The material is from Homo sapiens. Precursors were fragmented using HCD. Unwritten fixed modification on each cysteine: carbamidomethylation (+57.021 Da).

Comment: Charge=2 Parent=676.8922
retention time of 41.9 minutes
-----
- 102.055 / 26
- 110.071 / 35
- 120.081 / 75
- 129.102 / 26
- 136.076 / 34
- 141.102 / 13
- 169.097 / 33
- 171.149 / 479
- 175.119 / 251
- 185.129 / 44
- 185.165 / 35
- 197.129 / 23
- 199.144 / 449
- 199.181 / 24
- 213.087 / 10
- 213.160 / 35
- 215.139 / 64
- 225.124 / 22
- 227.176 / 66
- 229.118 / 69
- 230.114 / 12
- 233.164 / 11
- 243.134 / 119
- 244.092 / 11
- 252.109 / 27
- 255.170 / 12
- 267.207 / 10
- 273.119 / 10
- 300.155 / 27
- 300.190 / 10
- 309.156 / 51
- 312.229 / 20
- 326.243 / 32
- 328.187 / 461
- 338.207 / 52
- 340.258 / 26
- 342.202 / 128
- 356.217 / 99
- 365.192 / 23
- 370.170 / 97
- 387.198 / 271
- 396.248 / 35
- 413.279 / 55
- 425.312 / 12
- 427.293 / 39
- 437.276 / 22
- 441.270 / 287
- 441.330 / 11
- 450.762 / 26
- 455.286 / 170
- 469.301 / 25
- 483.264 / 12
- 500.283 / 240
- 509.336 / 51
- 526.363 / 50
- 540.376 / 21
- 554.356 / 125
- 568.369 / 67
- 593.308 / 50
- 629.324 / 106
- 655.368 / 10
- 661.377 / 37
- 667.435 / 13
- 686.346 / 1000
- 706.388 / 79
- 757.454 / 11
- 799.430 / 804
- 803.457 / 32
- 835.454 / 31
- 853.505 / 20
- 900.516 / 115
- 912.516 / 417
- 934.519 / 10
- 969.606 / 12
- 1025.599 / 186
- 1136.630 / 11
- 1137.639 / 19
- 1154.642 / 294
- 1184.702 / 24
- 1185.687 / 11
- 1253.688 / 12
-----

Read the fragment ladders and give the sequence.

The precursor appears at m/z 676.8922 with charge 2+; its neutral mass is 1351.770 Da.

The y series is read from the C-terminus and starts from water plus a proton (19.018):
y1 175.119: +156.101 = R
y3 387.198: +212.079 = a gap, perhaps D + P
y4 500.283: +113.085 = L/I
y5 629.324: +129.041 = E
y6 686.346: +57.022 = G
y7 799.430: +113.084 = L/I
y8 912.516: +113.086 = L/I
y9 1025.599: +113.083 = L/I
y10 1154.642: +129.043 = E
Whole peptide (MH+) minus the last y ion: 198.14 = possibly V + V

b series | from N-terminus | start H+ (1.007):
b2 199.144: +198.137 = possibly V + V
b3 328.187: +129.043 = E
b4 441.270: +113.083 = L/I
b5 554.356: +113.086 = L/I
b6 667.435: +113.079 = L/I
b ion 853.505: +186.070 = a gap, perhaps W, or A + D, or E + G

These singly charged ions give only part of the sequence: {198.137}ELLLGEL{212.079}R. Mass does not tell L from I, so L stands for either.

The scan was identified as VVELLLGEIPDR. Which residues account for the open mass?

198.137: VV, 198.137 by calculation
212.079: PD, 212.080 by calculation
Whole peptide: calculated 1351.771 Da, measured 1351.770.

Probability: 0.99
Labelled peaks: 102.055 immonium E, 171.149 a2, 175.119 y1, 199.144 b2, 199.181 LL-28 internal, 213.087 PD internal, 215.139 EL-28 internal, 225.124 EL-18 internal, 227.176 LL internal, 229.118 VE internal, 243.134 EL internal, 273.119 y2-17, 300.155 LGE internal, 300.190 a3, 328.187 b3, 338.207 ELL-18 internal, 340.258 LLL internal, 342.202 VEL internal, 356.217 ELL internal, 370.170 y3-17, 387.198 y3, 413.279 a4, 441.270 b4, 455.286 VELL internal, 469.301 ELLL internal, 500.283 y4, 526.363 a5, 554.356 b5, 629.324 y5, 667.435 b6, 686.346 y6, 799.430 y7, 853.505 b8, 912.516 y8, 1025.599 y9, 1136.630 y10-18, 1154.642 y10